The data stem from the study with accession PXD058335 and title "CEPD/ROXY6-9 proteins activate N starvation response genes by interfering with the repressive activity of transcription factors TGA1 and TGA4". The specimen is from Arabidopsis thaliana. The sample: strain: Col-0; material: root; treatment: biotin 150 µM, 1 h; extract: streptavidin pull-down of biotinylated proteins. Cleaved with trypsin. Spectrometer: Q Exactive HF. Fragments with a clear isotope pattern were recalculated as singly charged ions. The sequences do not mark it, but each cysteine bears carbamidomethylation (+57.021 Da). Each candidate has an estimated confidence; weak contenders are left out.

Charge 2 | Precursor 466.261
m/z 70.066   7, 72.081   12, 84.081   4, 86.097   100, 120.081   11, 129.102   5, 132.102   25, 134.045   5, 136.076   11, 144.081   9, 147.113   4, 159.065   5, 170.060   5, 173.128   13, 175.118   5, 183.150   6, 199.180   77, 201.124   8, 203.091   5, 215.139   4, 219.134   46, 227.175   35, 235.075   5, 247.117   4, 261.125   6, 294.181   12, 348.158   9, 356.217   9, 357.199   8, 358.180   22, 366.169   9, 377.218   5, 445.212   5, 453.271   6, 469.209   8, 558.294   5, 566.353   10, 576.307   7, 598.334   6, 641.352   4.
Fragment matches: 132.10 [y1 +L] | 219.13 [y2 +S] | 366.17 [y3 +M[Oxidation]] | 576.31 [y5 +PL] | 227.18 [b2 +LI] | 356.22 [b3 +E] | 453.27 [b4 +P] | 566.35 [b5 +L] | 201.12 [y2-H2O] | 348.16 [y3-H2O] | 558.29 [y5-H2O] | 641.35 [y6-CH4SO] | 199.18 [a2] | 235.08 [internal M[Oxidation]S] | 261.13 [internal LM[Oxidation]] | 358.18 [internal PLM[Oxidation]] | 445.21 [internal PLM[Oxidation]S] | 70.07 [immonium P] | 86.10 [immonium L/I]
Possible sequences:
  LIEPLM[Oxidation]SL, 99%
Mods: oxidation on M6; Formula: C42H74N8O13S; Neutral mass: 930.507 Da; Cleavage: one end was not made by the enzyme; Order taken from the database: none